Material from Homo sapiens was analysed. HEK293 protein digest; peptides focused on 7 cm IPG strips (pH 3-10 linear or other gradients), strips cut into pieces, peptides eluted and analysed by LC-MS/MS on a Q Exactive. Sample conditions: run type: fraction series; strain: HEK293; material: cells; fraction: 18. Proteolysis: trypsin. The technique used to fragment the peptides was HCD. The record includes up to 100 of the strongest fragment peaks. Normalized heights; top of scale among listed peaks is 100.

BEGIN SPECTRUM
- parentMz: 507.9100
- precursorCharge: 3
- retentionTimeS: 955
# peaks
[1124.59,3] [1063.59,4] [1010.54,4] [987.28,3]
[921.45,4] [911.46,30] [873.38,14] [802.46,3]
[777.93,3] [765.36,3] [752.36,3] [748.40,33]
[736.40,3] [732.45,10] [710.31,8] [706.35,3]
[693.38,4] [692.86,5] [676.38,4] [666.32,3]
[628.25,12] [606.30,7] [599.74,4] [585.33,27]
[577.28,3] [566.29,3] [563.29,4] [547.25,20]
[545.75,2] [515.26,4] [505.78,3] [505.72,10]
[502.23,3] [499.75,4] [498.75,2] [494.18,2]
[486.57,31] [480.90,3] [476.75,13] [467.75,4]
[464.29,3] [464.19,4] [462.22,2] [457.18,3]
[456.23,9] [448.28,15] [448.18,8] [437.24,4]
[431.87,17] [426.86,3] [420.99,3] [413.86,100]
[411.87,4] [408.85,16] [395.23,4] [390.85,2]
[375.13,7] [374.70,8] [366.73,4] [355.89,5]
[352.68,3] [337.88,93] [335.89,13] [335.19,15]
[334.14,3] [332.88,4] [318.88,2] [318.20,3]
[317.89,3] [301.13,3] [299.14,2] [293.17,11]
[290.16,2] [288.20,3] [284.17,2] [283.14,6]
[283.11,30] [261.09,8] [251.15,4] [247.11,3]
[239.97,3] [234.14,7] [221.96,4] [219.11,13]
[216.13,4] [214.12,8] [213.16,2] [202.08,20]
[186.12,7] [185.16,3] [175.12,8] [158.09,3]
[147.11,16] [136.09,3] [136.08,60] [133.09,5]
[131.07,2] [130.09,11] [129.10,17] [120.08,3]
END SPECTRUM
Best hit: M[Oxidation]YSNVYYHITSK [90%]
Modifications: oxidation on M1; Formula: C69H100N16O21S; Theoretical neutral mass: 1520.6970 Da; Precursor error: +7.4 ppm; From protein: Chromosome alignment-maintaining phosphoprotein 1 (CHAMP1, Q96JM3); Position in protein: 73-84
Ion assignments: y1-H2O (129.10), y1-NH3 (130.09), imm Y (136.08), y1 (147.11), y2-H2O (216.13), y2 (234.14), b2-CH4SO (247.11), a2 (283.11), y5-H2O 2+ (284.17), y5 2+ (293.17), b3-CH4SO (334.14), y3 (335.19), y6 2+ (374.70), b4-CH4SO (448.18), y4 (448.28), y7 2+ (456.23), internal YYH (464.19), parent-CH4SO 3+ (486.57), parent-NH3 3+ (502.23), internal YHIT (515.26), b5-CH4SO (547.25), internal YYHI (577.28), y5 (585.33), y10 2+ (606.30), b6-CH4SO (710.31), y6 (748.40), b7-CH4SO (873.38), y7 (911.46), y8 (1010.54), y9 (1124.59)